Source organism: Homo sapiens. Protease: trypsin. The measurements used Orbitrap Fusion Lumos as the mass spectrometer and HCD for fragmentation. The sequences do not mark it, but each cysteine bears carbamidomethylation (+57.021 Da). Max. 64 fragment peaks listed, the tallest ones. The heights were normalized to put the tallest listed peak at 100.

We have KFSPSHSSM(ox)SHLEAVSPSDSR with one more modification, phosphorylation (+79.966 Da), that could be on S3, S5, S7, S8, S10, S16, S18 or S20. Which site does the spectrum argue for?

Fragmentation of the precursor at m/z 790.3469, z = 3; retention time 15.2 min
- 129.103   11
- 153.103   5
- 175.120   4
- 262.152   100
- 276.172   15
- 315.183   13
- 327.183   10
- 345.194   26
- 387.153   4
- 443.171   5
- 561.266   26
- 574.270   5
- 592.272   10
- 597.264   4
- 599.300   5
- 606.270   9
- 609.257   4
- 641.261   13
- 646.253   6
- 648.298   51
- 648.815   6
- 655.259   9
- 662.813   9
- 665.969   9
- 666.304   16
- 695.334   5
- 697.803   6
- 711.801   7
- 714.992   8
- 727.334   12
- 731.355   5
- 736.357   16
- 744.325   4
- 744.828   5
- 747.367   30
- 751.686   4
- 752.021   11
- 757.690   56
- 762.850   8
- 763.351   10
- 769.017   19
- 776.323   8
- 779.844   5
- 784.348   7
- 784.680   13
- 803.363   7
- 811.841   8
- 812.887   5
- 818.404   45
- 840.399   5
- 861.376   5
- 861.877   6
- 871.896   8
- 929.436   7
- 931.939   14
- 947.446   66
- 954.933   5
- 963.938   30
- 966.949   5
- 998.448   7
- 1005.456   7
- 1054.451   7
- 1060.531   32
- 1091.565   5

The observation of b3 at 443.171 and y18^2 at 963.938 is consistent with S3 and inconsistent with S5. Evidence: y15^2 at 803.363, y16^2 at 871.896 and y18^2 at 963.938. Fits S3. Does not fit S7. Placement on S3 fits y15^2 at 803.363, y16^2 at 871.896 and y18^2 at 963.938; placement on S8 does not. Site assignment: S3 (KFS(ph)PSHSSM(ox)SHLEAVSPSDSR).

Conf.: 95%
Labelled peaks: 175.120 is y1, 262.152 is y2, 276.172 is b2, 345.194 is b3-H3PO4, 387.153 is int. SPSD, 443.171 is b3, 561.266 is y5, 599.300 is y11^2, 606.270 is b11-H3PO4^2, 646.253 is b11-H2O^2, 648.298 is y6, 655.259 is b11^2, 662.813 is b12-H3PO4^2, 711.801 is b12^2, 727.334 is b13-H3PO4^2, 747.367 is y7, 757.690 is prec-H3PO4^3, 762.850 is b14-H3PO4^2, 763.351 is b14-H3PO4^2 M+1, 769.017 is prec-CH4SO^3, 776.323 is b13^2, 784.348 is prec-H2O^3, 784.680 is prec-NH3^3, 803.363 is y15^2, 811.841 is b14^2, 818.404 is y8, 840.399 is b8-H3PO4, 861.376 is b15^2, 861.877 is b15^2 M+1, 871.896 is y16^2, 929.436 is y9-H2O, 931.939 is y18-CH4SO^2, 947.446 is y9, 954.933 is y18-H2O^2, 963.938 is y18^2, 998.448 is y19-H3PO4^2, 1005.456 is b19-H3PO4^2, 1054.451 is b19^2, 1060.531 is y10